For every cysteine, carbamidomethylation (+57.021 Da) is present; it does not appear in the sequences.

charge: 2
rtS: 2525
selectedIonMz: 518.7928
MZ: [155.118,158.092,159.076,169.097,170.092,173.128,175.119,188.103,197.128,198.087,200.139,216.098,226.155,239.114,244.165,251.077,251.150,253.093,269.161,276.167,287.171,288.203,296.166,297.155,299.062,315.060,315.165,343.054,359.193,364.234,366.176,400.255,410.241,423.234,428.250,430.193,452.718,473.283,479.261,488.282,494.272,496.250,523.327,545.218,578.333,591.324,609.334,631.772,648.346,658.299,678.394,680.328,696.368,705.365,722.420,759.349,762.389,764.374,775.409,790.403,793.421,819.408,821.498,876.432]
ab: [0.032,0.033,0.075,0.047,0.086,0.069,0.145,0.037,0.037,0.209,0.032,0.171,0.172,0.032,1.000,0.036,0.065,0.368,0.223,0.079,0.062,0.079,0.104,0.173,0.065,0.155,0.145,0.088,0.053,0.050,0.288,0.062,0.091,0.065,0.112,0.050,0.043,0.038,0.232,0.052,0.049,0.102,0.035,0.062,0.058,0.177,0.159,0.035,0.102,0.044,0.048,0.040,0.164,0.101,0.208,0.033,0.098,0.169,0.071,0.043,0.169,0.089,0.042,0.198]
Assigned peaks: 244.165 is y2 +PK, 359.193 is y3 +D, 496.250 is y4 +H, 609.334 is y5 +I, 722.420 is y6 +I, 821.498 is y7 +V, 216.098 is b3 +GGT, 315.165 is b4 +V, 428.250 is b5 +I, 678.394 is b7 +IH, 793.421 is b8 +D, 226.155 is y2-H2O, 591.324 is y5-H2O, 296.166 is y5-H2O++, 198.087 is b3-H2O, 297.155 is b4-H2O, 410.241 is b5-H2O, 523.327 is b6-H2O, 775.409 is b8-H2O, 188.103 is a3, 287.171 is a4, 400.255 is a5, 251.150 is internal IH, 253.093 is internal HD, 364.234 is internal IIH, 366.176 is internal IHD, 479.261 is internal IIHD
Leading candidate: GGTVIIHDPK
Certainty: 99%
PTMs: none; Formula: C46H77N13O14; Error: -0.2 ppm; Intensity explained: 61%; Backbone bonds with an ion: 6 of 9; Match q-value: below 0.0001; Observed mass: 1035.571 Da; Order not shown by the fragments: G1-T3, P9-K10
Probably mixed in: GTGGGGGPAFTR (2+), giving 159.076 is b2, 175.119 is y1, 276.167 is y2, 423.234 is y3, 494.272 is y4, 648.346 is y6, 705.365 is y7, 762.389 is y8, 819.408 is y9, 876.432 is y10

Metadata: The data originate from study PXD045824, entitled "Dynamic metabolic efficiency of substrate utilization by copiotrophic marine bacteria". Species listed for the study: Alteromonas macleodii and Ruegeria pomeroyi DSS-3. Experimental condition: strain: DSS-3; material: cells; medium: acetate. Digest: trypsin. Spectra from Orbitrap Fusion.